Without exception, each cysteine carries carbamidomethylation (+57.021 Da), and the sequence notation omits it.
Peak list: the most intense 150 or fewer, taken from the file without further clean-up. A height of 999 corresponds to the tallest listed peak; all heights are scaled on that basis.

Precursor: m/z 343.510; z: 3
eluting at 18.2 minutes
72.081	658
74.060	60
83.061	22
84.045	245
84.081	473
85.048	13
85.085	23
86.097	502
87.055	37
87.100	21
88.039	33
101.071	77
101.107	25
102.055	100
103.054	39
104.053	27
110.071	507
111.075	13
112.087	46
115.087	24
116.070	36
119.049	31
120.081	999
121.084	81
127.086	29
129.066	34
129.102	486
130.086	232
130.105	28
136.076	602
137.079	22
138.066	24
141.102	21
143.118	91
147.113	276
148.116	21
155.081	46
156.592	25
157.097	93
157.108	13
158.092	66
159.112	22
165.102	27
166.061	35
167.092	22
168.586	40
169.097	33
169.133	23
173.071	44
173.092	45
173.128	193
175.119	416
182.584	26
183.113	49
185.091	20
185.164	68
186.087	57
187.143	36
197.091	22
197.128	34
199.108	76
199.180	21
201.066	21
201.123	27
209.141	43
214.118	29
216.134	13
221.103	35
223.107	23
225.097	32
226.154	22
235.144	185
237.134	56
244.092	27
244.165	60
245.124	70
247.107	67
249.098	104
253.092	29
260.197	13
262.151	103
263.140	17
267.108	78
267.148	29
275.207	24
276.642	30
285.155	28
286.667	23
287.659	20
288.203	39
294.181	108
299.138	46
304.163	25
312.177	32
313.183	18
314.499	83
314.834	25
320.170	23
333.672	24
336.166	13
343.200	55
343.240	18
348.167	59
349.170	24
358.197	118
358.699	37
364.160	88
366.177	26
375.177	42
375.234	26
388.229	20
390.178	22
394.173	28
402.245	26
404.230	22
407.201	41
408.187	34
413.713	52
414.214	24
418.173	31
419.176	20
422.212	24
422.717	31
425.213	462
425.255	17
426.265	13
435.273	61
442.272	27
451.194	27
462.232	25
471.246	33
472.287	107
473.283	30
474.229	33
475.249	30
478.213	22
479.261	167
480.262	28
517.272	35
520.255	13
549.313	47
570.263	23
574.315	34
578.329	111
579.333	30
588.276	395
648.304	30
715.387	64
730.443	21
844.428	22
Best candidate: SPEHVGQFK
Confidence: 99%
Modified residues: none
Elemental formula: C46H69N13O14
Calculated mass: 1027.5087 Da
Matched intensity: 48%
Backbone bonds with an ion: 7 of 8
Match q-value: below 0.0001
From protein: Uridylate-specific endoribonuclease (MEDL_32961, A0A8S3SFS2)
Organism: Mytilus edulis
Measured neutral mass: 1027.508 Da
Matched peaks: 72.08 imm(V), 74.06 y1++, 84.05 imm(E-H2O), 84.08 imm(K-NH3), 85.05 imm(E-H2O) 13C, 85.09 imm(K-NH3) 13C, 101.07 imm(Q), 101.11 imm(K), 102.06 imm(E), 110.07 imm(H), 111.08 imm(H) 13C, 120.08 imm(F), 121.08 imm(F) 13C, 129.10 y1-H2O, 130.09 y1-NH3, 130.11 y1-H2O 13C, 147.11 y1, 148.12 y1 13C, 157.10 a2, 185.09 b2, 285.16 VGQ internal, 294.18 y2, 314.50 y8+++, 314.83 y8+++ 13C, 348.17 EHV-H2O internal, 349.17 EHV-H2O internal 13C, 358.20 y6++, 358.70 y6++ 13C, 364.16 PEH internal, 366.18 EHV internal, 404.23 y3-H2O, 413.71 y7-H2O++, 414.21 y7-H2O++ 13C, 422.21 HVGQ internal, 422.72 y7++, 451.19 b4, 462.23 y4-NH3, 471.25 y8++, 479.26 y4, 480.26 y4 13C, 578.33 y5, 579.33 y5 13C, 715.39 y6, 844.43 y7

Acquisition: Organism: Mytilus edulis. The study tests how isolated mitochondria of the blue mussel respond to acute hypoxia-reoxygenation stress (10 min anoxia then 15 min reoxygenation) compared with normoxic controls. Enriched mitochondrial phosphoproteins were analysed by label-free LC-MS/MS in five biological replicates per condition. The sample: material: digestive gland mitochondria; extract: phosphoprotein enrichment; treatment: normoxic control. For digestion, trypsin was used. Acquired on Q Exactive.